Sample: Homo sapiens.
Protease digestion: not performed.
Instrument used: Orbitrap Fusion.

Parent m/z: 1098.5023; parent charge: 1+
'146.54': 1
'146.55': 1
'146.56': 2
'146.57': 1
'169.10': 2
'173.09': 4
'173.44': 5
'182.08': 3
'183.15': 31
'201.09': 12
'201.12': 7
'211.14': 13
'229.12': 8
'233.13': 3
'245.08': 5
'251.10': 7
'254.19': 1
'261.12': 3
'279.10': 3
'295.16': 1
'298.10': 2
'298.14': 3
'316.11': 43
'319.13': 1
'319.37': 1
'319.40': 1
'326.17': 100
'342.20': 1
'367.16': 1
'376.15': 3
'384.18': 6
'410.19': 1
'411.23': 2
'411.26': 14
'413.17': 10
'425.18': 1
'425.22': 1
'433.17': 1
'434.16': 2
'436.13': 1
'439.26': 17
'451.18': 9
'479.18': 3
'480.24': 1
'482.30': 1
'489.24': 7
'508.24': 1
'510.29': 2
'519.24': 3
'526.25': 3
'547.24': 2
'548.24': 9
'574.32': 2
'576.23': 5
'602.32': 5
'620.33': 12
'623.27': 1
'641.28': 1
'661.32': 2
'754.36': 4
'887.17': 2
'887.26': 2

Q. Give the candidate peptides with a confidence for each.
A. AEDYPIDLY 99%

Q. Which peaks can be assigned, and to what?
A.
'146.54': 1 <n/a>
'146.55': 1 <n/a>
'146.56': 2 <n/a>
'146.57': 1 <n/a>
'169.10': 2 <n/a>
'173.09': 4 <a2>
'173.44': 5 <n/a>
'182.08': 3 <y1>
'183.15': 31 <n/a>
'201.09': 12 <b2>
'201.12': 7 <n/a>
'211.14': 13 <n/a>
'229.12': 8 <n/a>
'233.13': 3 <n/a>
'245.08': 5 <n/a>
'251.10': 7 <n/a>
'254.19': 1 <n/a>
'261.12': 3 <n/a>
'279.10': 3 <n/a>
'295.16': 1 <y2>
'298.10': 2 <n/a>
'298.14': 3 <n/a>
'316.11': 43 <b3>
'319.13': 1 <n/a>
'319.37': 1 <n/a>
'319.40': 1 <n/a>
'326.17': 100 <PID internal>
'342.20': 1 <IDL internal>
'367.16': 1 <n/a>
'376.15': 3 <DYP internal>
'384.18': 6 <n/a>
'410.19': 1 <y3>
'411.23': 2 <n/a>
'411.26': 14 <n/a>
'413.17': 10 <n/a>
'425.18': 1 <n/a>
'425.22': 1 <n/a>
'433.17': 1 <n/a>
'434.16': 2 <n/a>
'436.13': 1 <n/a>
'439.26': 17 <PIDL internal>
'451.18': 9 <a4>
'479.18': 3 <b4>
'480.24': 1 <n/a>
'482.30': 1 <n/a>
'489.24': 7 <DYPI internal>
'508.24': 1 <n/a>
'510.29': 2 <n/a>
'519.24': 3 <n/a>
'526.25': 3 <n/a>
'547.24': 2 <n/a>
'548.24': 9 <a5>
'574.32': 2 <n/a>
'576.23': 5 <b5>
'602.32': 5 <y5-H2O>
'620.33': 12 <y5>
'623.27': 1 <n/a>
'641.28': 1 <n/a>
'661.32': 2 <n/a>
'754.36': 4 <n/a>
'887.17': 2 <n/a>
'887.26': 2 <n/a>

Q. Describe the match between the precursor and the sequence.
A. The calculated m/z equals 1098.4990; accordingly, the error equals +3.0 ppm.

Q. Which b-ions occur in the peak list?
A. b2, b3, b4 and b5.